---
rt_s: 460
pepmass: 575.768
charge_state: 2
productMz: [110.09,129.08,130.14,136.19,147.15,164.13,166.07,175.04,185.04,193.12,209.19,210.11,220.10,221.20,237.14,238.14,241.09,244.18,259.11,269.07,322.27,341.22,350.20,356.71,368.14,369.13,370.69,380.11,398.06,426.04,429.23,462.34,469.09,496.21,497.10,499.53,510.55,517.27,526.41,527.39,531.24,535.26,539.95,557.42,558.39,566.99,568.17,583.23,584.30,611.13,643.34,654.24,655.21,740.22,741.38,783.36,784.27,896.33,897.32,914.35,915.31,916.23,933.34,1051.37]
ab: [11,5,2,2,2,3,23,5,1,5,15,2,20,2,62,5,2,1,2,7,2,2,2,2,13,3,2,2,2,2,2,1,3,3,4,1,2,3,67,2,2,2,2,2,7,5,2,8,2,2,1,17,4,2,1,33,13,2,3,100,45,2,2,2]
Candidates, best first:
1. VHMEASGYTR | very strong, 99%
Mods: none
Calculated mass: 1149.5237 Da
Explained intensity: 79%
Backbone bonds with an ion: 7 of 9
Protein match: Isoform 7 of Obscurin (OBSCN, Q5VST9-7)
Organism: Homo sapiens
Neutral mass: 1149.521 Da
Ion assignments: 110.09 immonium H | 175.04 y1 | 209.19 a2 | 220.10 b2-NH3 | 237.14 b2 | 259.11 y2-NH3 | 350.20 b3-H2O | 368.14 b3 | 369.13 b3 iso1 | 469.09 a4 | 496.21 y4 | 497.10 b4 | 526.41 y9^2 | 568.17 b5 | 583.23 y5 | 584.30 y5 iso1 | 654.24 y6 | 655.21 b6 | 783.36 y7 | 784.27 y7 iso1 | 896.33 y8-H2O | 897.32 y8-NH3 | 914.35 y8 | 915.31 y8 iso1

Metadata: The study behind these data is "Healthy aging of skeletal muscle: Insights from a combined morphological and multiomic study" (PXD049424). Taxonomy: Homo sapiens. Recorded for this sample: material: skeletal muscle biopsy; clinical group: healthy (no neuromuscular disorder); extract: whole tissue protein lysate, tryptic digest. Proteolysis was carried out with trypsin. Instrument and fragmentation method: Orbitrap Fusion Lumos, HCD. Fragment tolerance: 0.5 m/z.